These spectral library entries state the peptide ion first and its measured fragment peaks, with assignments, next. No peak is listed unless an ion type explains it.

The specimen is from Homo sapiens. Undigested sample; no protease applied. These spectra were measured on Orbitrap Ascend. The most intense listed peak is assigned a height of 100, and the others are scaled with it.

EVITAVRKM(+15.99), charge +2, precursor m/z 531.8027
mass_to_charge:166.053 h:2 ann:y1
mass_to_charge:187.144 h:2 ann:int IT-CO
mass_to_charge:201.124 h:29 ann:a2
mass_to_charge:211.108 h:5 ann:b2-H2O
mass_to_charge:215.139 h:3 ann:int IT
mass_to_charge:229.119 h:12 ann:b2
mass_to_charge:294.149 h:1 ann:y2
mass_to_charge:324.192 h:2 ann:b3-H2O
mass_to_charge:342.203 h:2 ann:b3
mass_to_charge:408.742 h:2 ann:y7-H2O(2+)
mass_to_charge:425.241 h:3 ann:b4-H2O
mass_to_charge:443.251 h:2 ann:b4
mass_to_charge:450.249 h:6 ann:y3
mass_to_charge:455.310 h:1 ann:int AVRK
mass_to_charge:467.280 h:3 ann:y8(2+)
mass_to_charge:485.321 h:2 ann:y4-CH4SO
mass_to_charge:496.278 h:1 ann:b5-H2O
mass_to_charge:549.318 h:11 ann:y4
mass_to_charge:556.358 h:7 ann:y5-CH4SO
mass_to_charge:620.358 h:22 ann:y5
mass_to_charge:657.405 h:11 ann:y6-CH4SO
mass_to_charge:703.396 h:2 ann:y6-H2O
mass_to_charge:704.383 h:1 ann:y6-NH3
mass_to_charge:721.405 h:67 ann:y6
mass_to_charge:770.489 h:11 ann:y7-CH4SO
mass_to_charge:816.482 h:2 ann:y7-H2O
mass_to_charge:834.488 h:74 ann:y7
mass_to_charge:879.545 h:2 ann:b8-H2O
mass_to_charge:897.552 h:3 ann:b8
mass_to_charge:1062.600 h:100 ann:precursor
Certainty: very strong, 99%

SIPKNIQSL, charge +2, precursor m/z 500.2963
mass_to_charge:132.102 h:4 ann:y1
mass_to_charge:173.129 h:54 ann:a2
mass_to_charge:201.124 h:6 ann:b2
mass_to_charge:219.134 h:13 ann:y2
mass_to_charge:226.155 h:3 ann:int PK
mass_to_charge:329.181 h:1 ann:y3-H2O
mass_to_charge:340.198 h:2 ann:int PKN
mass_to_charge:347.194 h:1 ann:y3
mass_to_charge:356.193 h:1 ann:int NIQ
mass_to_charge:391.233 h:4 ann:b7(2+)
mass_to_charge:453.283 h:6 ann:int IPKN
mass_to_charge:540.314 h:1 ann:b5
mass_to_charge:581.341 h:15 ann:int PKNIQ
mass_to_charge:668.373 h:13 ann:int PKNIQS
mass_to_charge:702.413 h:3 ann:y6
mass_to_charge:764.436 h:3 ann:b7-NH3
mass_to_charge:781.458 h:6 ann:b7
mass_to_charge:782.447 h:11 ann:y7-NH3
mass_to_charge:799.468 h:100 ann:y7
Certainty: very strong, 99%

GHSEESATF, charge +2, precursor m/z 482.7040
mass_to_charge:110.071 h:13 ann:immonium H
mass_to_charge:120.081 h:100 ann:immonium F
mass_to_charge:166.086 h:53 ann:y1
mass_to_charge:195.088 h:20 ann:b2
mass_to_charge:267.134 h:35 ann:y2
mass_to_charge:411.164 h:8 ann:b4
mass_to_charge:473.701 h:17 ann:precursor-H2O(2+)
mass_to_charge:540.205 h:9 ann:b5
mass_to_charge:609.229 h:12 ann:b6-H2O
mass_to_charge:627.236 h:13 ann:b6
mass_to_charge:670.276 h:6 ann:a7
mass_to_charge:680.262 h:28 ann:b7-H2O
mass_to_charge:698.277 h:44 ann:b7
mass_to_charge:781.315 h:30 ann:b8-H2O
mass_to_charge:799.324 h:23 ann:b8
Certainty: very strong, 99%

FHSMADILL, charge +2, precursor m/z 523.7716
mass_to_charge:110.071 h:7 ann:immonium H
mass_to_charge:120.081 h:21 ann:immonium F
mass_to_charge:132.102 h:18 ann:y1
mass_to_charge:245.186 h:19 ann:y2
mass_to_charge:285.135 h:9 ann:b2
mass_to_charge:372.167 h:3 ann:b3
mass_to_charge:401.683 h:3 ann:b7(2+)
mass_to_charge:449.215 h:3 ann:b8-H2O(2+)
mass_to_charge:574.244 h:3 ann:b5
mass_to_charge:671.260 h:5 ann:b6-H2O
mass_to_charge:689.272 h:46 ann:b6
mass_to_charge:774.359 h:15 ann:a7
mass_to_charge:784.343 h:15 ann:b7-H2O
mass_to_charge:802.355 h:100 ann:b7
mass_to_charge:887.446 h:3 ann:a8
mass_to_charge:915.432 h:28 ann:b8
Certainty: very strong, 99%